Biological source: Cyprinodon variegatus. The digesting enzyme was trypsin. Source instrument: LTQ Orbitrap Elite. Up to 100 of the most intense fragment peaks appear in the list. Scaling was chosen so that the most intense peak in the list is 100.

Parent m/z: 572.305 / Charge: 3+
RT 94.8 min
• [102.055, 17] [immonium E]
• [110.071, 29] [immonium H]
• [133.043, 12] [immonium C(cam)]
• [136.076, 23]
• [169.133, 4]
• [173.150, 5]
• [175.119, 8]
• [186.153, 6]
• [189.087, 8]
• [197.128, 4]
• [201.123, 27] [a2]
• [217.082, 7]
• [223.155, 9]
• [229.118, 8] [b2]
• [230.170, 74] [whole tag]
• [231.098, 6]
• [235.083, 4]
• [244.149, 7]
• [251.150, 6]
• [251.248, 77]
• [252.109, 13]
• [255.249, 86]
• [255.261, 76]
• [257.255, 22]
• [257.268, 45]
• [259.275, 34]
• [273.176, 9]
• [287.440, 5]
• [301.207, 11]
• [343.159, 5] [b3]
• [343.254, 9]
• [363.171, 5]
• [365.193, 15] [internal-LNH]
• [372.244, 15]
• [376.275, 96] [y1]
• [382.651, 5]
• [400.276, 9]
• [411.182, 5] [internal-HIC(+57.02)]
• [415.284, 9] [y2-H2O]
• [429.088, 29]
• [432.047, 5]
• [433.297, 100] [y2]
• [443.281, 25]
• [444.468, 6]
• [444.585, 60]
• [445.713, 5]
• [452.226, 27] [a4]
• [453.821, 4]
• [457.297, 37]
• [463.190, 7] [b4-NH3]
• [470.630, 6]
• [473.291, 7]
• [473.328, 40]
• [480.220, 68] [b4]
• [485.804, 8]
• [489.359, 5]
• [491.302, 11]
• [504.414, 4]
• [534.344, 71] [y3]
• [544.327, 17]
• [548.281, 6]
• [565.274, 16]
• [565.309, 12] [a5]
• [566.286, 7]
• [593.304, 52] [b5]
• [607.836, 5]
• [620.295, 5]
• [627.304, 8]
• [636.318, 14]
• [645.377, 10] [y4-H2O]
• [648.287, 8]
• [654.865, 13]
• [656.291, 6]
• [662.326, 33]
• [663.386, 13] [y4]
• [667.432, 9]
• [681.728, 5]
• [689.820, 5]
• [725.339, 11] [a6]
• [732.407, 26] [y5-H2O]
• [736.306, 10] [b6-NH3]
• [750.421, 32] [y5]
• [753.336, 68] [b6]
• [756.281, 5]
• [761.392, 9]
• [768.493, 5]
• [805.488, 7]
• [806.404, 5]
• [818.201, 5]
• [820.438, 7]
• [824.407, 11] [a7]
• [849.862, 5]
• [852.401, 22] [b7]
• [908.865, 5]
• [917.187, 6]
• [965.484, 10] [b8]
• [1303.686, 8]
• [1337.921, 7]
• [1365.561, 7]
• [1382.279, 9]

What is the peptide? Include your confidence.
{"DLNHIC(+57.02)VISETGK(+229.16)": "99%"}

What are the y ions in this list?
y1, y2, y3, y4 and y5.

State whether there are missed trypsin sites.
No site was missed.

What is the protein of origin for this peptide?
Hypoxanthine phosphoribosyltransferase (A0A3Q2G286), residues 201 to 213.

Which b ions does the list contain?
b2, b3, b4, b5, b6, b7 and b8.